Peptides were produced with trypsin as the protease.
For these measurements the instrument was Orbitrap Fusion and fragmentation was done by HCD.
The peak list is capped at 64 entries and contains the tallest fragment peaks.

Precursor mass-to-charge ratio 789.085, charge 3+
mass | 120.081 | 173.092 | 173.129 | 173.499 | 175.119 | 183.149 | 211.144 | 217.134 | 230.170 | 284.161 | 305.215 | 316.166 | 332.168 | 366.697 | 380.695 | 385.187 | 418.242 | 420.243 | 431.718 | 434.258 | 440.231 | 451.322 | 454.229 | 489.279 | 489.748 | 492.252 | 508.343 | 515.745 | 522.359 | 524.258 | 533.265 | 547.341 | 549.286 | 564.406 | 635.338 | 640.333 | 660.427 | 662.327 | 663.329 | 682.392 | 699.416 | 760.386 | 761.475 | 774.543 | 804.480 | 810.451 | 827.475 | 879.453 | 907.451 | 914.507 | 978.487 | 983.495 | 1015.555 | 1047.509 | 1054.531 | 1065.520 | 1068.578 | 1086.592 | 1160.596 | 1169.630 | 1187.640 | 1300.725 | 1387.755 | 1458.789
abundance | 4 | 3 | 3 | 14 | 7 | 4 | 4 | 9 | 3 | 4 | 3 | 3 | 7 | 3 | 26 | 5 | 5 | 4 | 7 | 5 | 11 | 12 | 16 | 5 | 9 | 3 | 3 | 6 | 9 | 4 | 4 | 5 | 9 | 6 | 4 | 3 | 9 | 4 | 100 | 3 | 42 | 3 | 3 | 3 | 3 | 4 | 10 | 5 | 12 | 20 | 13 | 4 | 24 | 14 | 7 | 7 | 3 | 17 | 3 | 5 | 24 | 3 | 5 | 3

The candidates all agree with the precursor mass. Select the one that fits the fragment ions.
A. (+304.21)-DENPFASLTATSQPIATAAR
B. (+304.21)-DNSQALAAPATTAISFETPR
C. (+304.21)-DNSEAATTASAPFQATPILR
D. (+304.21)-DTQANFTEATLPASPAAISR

Best fit: A
Matched b and y ion counts: 19 for A, 2 for B, 2 for C and 2 for D.

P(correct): 99%
Explained peaks: 663.329: b3, 699.416: y7, 1187.640: y12, 1015.555: y10, 914.507: y9, 1086.592: y11, 1047.509: b7-H2O, 978.487: b6, 907.451: b5, 827.475: y8, 549.286: b2, 1065.520: b7, 175.119: y1, 1387.755: y14, 489.279: y5, 879.453: a5, 418.242: y4, 1169.630: y12-H2O, 211.144: internal PI, 183.149: internal PI-CO, 420.243: b1, 120.081: immonium F, 635.338: a3, 810.451: y8-NH3, 305.215: intact tag, 1458.789: y15, 760.386: b4, 1160.596: b8-H2O, 173.092: internal TA, 1300.725: y13, 682.392: y7-NH3, 316.166: internal PFA, 1068.578: y11-H2O